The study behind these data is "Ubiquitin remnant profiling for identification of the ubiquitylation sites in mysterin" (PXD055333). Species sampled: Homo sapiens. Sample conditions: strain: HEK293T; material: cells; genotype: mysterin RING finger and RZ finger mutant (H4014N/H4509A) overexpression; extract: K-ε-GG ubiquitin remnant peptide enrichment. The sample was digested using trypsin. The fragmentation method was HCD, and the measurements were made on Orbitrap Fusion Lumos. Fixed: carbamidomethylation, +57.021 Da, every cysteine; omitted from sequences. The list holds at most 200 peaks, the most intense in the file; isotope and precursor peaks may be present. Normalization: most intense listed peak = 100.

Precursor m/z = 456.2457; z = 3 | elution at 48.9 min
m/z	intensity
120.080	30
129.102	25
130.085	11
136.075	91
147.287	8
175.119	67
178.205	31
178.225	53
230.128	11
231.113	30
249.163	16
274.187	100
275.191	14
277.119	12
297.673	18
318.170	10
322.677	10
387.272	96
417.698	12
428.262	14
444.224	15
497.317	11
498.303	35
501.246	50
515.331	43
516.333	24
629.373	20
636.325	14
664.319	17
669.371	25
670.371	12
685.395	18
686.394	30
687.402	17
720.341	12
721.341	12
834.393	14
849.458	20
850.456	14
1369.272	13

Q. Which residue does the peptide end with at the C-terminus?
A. R, arginine.

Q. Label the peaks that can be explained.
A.
120.080	imm. F
136.075	imm. Y
175.119	y1
274.187	y2
275.191	y2+i
387.272	y3
417.698	b6-18(2+)
497.317	y4-18
498.303	y4-17
501.246	b3-17
515.331	y4
516.333	y4+i
629.373	y5
669.371	y6-17
670.371	y6-17+i
686.394	y6
687.402	y6+i
720.341	b5-18
834.393	b6-18
849.458	y7
850.456	y7+i

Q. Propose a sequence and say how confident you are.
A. QFK(+114.04)YGNQLVR, 0.99